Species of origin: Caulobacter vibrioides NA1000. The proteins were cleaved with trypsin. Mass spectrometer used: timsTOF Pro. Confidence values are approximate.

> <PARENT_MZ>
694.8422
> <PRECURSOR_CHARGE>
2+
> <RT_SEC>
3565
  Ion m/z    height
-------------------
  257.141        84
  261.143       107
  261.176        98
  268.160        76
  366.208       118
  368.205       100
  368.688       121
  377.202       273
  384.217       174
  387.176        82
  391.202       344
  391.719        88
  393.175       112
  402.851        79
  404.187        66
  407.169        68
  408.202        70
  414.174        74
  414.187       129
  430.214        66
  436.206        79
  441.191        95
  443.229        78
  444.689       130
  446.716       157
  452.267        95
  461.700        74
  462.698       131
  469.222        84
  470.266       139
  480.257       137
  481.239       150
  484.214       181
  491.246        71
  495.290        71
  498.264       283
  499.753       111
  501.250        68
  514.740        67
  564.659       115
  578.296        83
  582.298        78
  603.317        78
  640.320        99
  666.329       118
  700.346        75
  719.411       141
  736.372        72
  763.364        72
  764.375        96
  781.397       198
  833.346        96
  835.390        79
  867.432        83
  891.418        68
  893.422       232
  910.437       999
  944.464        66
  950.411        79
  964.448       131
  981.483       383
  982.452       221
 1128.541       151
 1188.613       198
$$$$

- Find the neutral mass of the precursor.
  Mass (neutral) 1387.670 Da, computed as (m/z − 1.00728) × 2.

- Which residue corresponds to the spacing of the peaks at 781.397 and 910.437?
  Gap 129.040: glutamate (E), residue mass 129.043.

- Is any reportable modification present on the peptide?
  The answer is no.

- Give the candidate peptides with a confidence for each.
    QALANPWEAFLE, probability 99%

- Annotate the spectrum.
  - 261.143: y2
- 366.208: b4-H2O
- 470.266: a5
- 480.257: b5-H2O
- 481.239: b5-NH3
- 484.214: internal PWEA
- 498.264: b5
- 764.375: b7-NH3
- 781.397: b7
- 891.418: y7
- 910.437: b8
- 964.448: b9-NH3
- 1128.541: b10

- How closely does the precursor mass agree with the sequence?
  Error in ppm: -5.3 (calculated m/z 694.8459).

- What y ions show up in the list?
  y2 and y7.

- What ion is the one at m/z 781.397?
  The ion b7 accounts for m/z 781.397: the first 7 residues (QALANPW), charge 1+.

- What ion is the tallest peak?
  What appears at m/z 910.437 is b8, namely the first 8 residues (QALANPWE), charge 1+.